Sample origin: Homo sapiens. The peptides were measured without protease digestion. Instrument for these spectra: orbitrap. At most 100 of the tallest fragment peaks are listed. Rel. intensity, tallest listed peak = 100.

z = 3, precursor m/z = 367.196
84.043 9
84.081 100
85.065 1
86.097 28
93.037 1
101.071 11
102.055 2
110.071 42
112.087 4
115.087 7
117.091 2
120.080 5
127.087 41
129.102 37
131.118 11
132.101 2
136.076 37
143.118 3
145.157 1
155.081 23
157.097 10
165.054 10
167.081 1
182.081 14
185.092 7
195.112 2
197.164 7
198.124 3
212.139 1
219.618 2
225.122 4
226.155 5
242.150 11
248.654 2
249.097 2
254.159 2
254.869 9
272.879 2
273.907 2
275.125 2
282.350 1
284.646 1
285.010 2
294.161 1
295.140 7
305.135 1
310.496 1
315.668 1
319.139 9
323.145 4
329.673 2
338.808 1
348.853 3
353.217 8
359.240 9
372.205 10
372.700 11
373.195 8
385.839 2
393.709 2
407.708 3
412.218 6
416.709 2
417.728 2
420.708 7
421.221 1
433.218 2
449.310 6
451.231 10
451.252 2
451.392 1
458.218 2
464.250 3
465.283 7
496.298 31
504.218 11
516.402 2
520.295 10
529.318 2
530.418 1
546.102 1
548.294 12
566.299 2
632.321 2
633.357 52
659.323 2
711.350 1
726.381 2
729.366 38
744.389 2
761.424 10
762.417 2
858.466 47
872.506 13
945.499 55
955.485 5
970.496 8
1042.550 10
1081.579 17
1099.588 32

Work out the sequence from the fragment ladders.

Precursor neutral mass is 1098.566 Da (m/z 367.196, charge state 3+).

Series: y; read from: C-terminus; start: water plus a proton (19.018):
y1 132.101: +113.083 = L/I
y3 359.240: +227.139 = a gap that could be A + R, or L/I + N, or Q + V
y4 496.298: +137.058 = H
y5 633.357: +137.059 = H
y6 761.424: +128.067 = Q
y7 858.466: +97.042 = P
y8 945.499: +87.033 = S
y9 1042.550: +97.051 = P
How far from the last y ion to MH+? 57.02 = G

From these steps alone: GPSPQHH[227.139]L. L stands for leucine or isoleucine, which have the same mass.

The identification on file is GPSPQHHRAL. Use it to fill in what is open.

Gap 227.139 -> RA (227.138)
Total: 1098.568 Da calculated, 1098.566 Da from the precursor.

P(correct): 99%
Ions assigned:
  84.043 Imm-Q-NH3
  86.097 Imm-L/I
  101.071 Imm-Q
  110.071 Imm-H
  112.087 Imm-R-NH3
  127.087 a2
  132.101 y1
  155.081 b2
  248.654 y4(2+)
  359.240 y3
  372.700 y6-NH3(2+)
  421.221 y7-NH3(2+)
  464.250 y8-H2O(2+)
  496.298 y4
  633.357 y5
  744.389 y6-NH3
  761.424 y6
  858.466 y7
  945.499 y8
  1042.550 y9